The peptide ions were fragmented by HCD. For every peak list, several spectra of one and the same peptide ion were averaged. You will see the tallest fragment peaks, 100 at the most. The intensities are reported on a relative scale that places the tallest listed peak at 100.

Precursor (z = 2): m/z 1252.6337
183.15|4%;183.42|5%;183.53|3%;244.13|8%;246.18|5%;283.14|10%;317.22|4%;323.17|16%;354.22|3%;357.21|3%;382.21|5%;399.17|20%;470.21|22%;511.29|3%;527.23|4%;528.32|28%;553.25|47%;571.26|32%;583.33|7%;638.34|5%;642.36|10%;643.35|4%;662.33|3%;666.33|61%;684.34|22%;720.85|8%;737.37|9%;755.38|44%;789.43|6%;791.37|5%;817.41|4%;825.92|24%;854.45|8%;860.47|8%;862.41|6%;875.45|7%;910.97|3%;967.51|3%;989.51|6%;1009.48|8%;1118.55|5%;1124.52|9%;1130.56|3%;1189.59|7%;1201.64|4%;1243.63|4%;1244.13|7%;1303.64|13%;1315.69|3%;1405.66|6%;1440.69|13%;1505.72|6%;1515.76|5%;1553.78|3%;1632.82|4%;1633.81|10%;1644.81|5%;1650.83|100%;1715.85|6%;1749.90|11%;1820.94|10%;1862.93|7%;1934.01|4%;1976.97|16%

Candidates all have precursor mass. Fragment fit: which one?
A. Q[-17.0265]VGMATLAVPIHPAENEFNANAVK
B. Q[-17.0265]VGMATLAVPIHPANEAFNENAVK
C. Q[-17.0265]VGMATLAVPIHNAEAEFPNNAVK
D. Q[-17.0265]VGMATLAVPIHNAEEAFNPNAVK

D

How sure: 0.99
Annotation: {"246.18": "y2", "283.14": "PNA internal", "317.22": "y3", "357.21": "ATLA internal", "382.21": "PNAV internal", "399.17": "b4", "470.21": "b5", "511.29": "y5-NH3", "528.32": "y5", "553.25": "b6-H2O", "571.26": "b6", "642.36": "y6", "643.35": "y6 isotope", "662.33": "PIHNAE internal", "666.33": "b7-H2O", "684.34": "b7", "720.85": "y13++", "737.37": "b8-H2O", "755.38": "b8", "789.43": "y7", "817.41": "y15-NH3++", "825.92": "y15++", "854.45": "b9", "860.47": "y8", "875.45": "y16++", "910.97": "y17++", "967.51": "y18++", "989.51": "y9", "1118.55": "y10", "1189.59": "y11", "1201.64": "b12", "1243.63": "prec-H2O++", "1244.13": "prec-NH3++", "1303.64": "y12", "1315.69": "b13", "1440.69": "y13", "1515.76": "b15", "1553.78": "y14", "1632.82": "y15-H2O", "1633.81": "y15-NH3", "1644.81": "b16", "1650.83": "y15", "1715.85": "b17", "1749.90": "y16", "1820.94": "y17", "1862.93": "b18", "1934.01": "y18", "1976.97": "b19"}